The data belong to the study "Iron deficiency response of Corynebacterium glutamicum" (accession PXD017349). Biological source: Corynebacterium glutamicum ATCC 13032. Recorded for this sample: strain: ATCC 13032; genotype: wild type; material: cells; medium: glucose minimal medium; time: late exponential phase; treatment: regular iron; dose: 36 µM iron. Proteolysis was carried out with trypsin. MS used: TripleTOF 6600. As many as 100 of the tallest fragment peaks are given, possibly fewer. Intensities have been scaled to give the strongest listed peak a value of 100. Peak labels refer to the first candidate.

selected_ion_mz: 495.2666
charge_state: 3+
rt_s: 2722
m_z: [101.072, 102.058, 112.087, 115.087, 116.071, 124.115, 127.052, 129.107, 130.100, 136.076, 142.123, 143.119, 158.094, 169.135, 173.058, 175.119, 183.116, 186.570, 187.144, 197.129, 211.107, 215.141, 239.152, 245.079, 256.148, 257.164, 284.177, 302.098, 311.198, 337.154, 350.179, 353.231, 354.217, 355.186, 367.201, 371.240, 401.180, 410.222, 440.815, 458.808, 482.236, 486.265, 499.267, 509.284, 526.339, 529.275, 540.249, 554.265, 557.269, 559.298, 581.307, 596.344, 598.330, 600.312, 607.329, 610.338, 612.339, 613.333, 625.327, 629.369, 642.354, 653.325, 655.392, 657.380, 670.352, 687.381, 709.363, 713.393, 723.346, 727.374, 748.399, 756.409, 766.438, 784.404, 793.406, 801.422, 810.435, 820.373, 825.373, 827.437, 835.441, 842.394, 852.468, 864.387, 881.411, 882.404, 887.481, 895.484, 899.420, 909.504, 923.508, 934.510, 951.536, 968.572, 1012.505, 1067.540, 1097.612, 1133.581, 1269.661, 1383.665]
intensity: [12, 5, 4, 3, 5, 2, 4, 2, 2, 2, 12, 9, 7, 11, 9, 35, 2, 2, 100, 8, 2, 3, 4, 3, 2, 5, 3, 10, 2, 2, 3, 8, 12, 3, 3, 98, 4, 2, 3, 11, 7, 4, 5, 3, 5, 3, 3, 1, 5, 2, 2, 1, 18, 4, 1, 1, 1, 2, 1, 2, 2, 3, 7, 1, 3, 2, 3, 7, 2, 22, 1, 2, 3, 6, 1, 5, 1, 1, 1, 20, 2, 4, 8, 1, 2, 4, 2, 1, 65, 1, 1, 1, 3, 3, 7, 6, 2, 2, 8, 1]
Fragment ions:
a2	187.144
y3	371.240
y1	175.119
y3-NH3	354.217
internal GDE	302.098
internal GD	173.058
y11	1269.661
y7-NH3	852.468
b2-H2O	197.129
y3-H2O	353.231
y6	713.393
y1-NH3	158.094
internal RLND	499.267
y2-NH3	257.164
y5	600.312
immonium R-NH3	112.087
y4	486.265
b2	215.141
y8-NH3	951.536
y8	968.572
internal DE	245.079
y9	1097.612
What it could be:
  TIGDEVRLNDPVR (near certain)
Modified residues: none; Calculated monoisotopic mass: 1482.7791 Da; Bond coverage: 8 of 12; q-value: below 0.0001; Species: Corynebacterium glutamicum; Measured neutral mass: 1482.778 Da; Order not fixed by the main ion series: T1-I2, G3-D4, V6-R7, P11-V12